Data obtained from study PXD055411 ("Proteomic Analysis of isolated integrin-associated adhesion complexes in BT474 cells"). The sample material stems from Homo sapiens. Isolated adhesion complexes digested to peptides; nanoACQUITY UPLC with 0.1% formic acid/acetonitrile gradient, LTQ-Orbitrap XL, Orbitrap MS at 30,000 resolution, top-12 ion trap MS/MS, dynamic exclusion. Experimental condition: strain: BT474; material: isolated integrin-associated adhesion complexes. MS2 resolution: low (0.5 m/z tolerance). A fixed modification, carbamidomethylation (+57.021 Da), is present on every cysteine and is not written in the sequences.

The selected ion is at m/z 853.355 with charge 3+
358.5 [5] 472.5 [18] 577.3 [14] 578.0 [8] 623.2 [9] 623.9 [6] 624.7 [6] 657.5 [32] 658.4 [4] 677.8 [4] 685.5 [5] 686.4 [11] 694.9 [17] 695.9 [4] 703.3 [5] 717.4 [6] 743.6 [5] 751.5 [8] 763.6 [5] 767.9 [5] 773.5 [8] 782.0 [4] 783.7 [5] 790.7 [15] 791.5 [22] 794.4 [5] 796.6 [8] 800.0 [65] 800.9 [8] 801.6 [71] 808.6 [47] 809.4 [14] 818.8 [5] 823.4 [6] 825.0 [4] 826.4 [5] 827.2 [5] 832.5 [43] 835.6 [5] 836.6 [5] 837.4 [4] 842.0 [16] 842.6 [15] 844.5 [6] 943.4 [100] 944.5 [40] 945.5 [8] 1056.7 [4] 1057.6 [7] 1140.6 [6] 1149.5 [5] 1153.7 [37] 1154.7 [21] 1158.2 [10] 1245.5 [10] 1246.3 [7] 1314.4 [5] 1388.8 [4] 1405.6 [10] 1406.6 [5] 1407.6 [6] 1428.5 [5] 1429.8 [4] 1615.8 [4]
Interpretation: unidentified